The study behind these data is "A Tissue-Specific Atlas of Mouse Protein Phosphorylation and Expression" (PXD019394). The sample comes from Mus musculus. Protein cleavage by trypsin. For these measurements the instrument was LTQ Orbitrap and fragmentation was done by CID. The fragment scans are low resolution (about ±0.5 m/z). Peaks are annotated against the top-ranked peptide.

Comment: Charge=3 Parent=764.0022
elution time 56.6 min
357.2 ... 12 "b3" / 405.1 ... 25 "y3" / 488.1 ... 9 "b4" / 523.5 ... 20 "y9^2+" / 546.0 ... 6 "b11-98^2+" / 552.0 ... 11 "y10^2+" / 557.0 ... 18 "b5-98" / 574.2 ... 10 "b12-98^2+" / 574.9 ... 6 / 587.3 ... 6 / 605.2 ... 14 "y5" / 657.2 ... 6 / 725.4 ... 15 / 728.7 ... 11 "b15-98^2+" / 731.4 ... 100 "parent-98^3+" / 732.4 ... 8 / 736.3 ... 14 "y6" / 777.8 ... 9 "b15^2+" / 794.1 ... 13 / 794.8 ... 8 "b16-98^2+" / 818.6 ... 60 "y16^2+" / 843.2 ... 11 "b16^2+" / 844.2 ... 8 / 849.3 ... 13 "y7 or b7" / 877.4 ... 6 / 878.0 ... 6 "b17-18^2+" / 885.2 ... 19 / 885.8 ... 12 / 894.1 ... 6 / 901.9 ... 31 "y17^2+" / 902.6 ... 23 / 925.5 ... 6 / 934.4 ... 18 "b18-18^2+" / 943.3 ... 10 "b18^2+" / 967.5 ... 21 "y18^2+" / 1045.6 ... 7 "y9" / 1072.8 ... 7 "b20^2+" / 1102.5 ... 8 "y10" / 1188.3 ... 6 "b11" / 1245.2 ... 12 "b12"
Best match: [Gln->pyro-Glu]-QMNMS[Phospho]PPPGNAGPVIMSLEEK (confident)
Chemical formula: C94H153N24O34PS3; Calculated monoisotopic mass: 2288.9881 Da; Matched intensity: 78%; Bond coverage: 9 of 20; Stretches of unproven order: Q1-N3, P6-A11, P13-I15, S17-L18